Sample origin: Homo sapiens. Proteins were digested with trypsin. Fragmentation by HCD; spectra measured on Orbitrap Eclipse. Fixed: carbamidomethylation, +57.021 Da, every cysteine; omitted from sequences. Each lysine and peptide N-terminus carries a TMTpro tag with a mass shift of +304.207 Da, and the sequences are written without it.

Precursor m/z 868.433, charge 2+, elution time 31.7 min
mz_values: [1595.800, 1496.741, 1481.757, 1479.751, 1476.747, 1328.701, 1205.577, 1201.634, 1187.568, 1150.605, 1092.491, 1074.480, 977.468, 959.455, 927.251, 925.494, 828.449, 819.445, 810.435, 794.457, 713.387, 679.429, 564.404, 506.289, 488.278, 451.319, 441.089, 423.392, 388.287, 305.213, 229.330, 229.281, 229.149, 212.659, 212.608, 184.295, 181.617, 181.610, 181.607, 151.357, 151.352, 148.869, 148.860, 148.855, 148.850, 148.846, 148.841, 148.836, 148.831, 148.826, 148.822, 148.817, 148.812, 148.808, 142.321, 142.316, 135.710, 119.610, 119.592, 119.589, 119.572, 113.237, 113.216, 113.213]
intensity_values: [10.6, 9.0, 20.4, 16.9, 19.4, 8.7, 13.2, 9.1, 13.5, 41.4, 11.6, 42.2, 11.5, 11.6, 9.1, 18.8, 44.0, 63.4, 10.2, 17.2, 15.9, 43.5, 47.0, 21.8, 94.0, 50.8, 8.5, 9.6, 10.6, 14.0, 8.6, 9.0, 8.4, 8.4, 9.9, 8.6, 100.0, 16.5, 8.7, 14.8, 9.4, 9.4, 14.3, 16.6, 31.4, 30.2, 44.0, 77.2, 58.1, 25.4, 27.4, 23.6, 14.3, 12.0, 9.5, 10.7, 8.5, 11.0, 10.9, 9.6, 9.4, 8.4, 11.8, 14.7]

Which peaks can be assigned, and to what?
305.213,intact tag
451.319,y1+
488.278,b3-H3PO4+
564.404,y2+
679.429,y3+
713.387,b5-H3PO4+
794.457,y4+
819.445,precursor-H3PO4++
925.494,y5+
959.455,b7-H3PO4+
1074.480,b8-H3PO4+
1150.605,y7+
1187.568,b9-H3PO4+

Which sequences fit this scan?
GGS(+79.97)PQMDDIK (prob. 99%)

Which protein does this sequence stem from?
Translation initiation factor eIF2B subunit epsilon (EIF2B5, Q13144), residues 542 to 551.

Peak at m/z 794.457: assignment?
The peak at m/z 794.457 comes from y4+, that is, the last 4 residues (DDIK), charge 1+.

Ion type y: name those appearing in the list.
y1, y2, y3, y4, y5 and y7.

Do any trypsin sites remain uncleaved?
No missed sites.